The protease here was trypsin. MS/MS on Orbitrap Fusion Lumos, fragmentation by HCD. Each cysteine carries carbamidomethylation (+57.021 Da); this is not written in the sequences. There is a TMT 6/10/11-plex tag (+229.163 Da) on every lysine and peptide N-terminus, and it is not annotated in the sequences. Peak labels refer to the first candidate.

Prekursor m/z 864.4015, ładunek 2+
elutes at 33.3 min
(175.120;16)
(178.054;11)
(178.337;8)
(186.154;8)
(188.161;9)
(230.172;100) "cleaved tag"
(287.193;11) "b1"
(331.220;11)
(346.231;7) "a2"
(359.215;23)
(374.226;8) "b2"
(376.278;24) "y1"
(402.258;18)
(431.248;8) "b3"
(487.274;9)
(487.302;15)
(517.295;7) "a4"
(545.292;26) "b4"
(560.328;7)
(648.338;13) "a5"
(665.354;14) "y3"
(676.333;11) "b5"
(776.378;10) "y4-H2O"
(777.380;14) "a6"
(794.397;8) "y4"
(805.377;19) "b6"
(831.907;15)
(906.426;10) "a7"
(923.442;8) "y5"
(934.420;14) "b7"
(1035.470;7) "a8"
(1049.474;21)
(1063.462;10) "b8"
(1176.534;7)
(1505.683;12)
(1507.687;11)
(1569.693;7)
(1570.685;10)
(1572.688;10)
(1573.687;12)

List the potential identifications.
GSGNMEEECEK
Conf.: high

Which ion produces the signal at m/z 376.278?
The peak at m/z 376.278 is y1: the last residue (K), charge 1+.